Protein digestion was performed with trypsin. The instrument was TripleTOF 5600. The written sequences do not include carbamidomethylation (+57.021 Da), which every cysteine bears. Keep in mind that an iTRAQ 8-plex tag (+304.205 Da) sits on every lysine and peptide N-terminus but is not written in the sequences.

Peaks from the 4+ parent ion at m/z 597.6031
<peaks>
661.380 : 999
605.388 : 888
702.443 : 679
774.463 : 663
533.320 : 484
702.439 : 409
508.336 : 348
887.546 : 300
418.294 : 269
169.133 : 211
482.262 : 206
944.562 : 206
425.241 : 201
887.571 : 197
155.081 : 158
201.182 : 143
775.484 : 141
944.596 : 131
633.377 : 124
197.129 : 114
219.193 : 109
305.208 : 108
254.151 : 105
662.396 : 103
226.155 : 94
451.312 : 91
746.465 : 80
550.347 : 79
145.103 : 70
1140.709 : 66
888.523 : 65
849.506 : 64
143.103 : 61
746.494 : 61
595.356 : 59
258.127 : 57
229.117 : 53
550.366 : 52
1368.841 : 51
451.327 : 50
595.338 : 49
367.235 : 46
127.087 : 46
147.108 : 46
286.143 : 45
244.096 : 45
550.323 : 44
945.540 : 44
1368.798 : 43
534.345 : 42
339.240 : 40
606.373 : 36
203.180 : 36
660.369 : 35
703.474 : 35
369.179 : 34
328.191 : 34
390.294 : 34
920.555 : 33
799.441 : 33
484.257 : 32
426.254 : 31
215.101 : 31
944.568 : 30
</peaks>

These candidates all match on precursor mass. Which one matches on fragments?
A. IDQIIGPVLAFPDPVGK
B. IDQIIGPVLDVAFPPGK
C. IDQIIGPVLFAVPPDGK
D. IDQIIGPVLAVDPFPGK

The answer is B. Count the b and y ions that match: 9 for A, 13 for B, 9 for C and 11 for D.

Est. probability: 0.99
Explained peaks:
127.087  GP-28 internal
155.081  GP internal
169.133  PV-28 internal
197.129  PV internal
215.101  DV internal
229.117  LD internal
305.208  whole tag
367.235  IGPV internal
418.294  b1
425.241  PVLD internal
451.312  y1
508.336  y2
533.320  b2
595.338  PVLDVA internal
605.388  y3
633.377  a3
661.380  b3
702.443  y4
746.465  a4
774.463  b4
849.506  y5
887.546  b5
920.555  y6
944.568  b6
1368.798  b10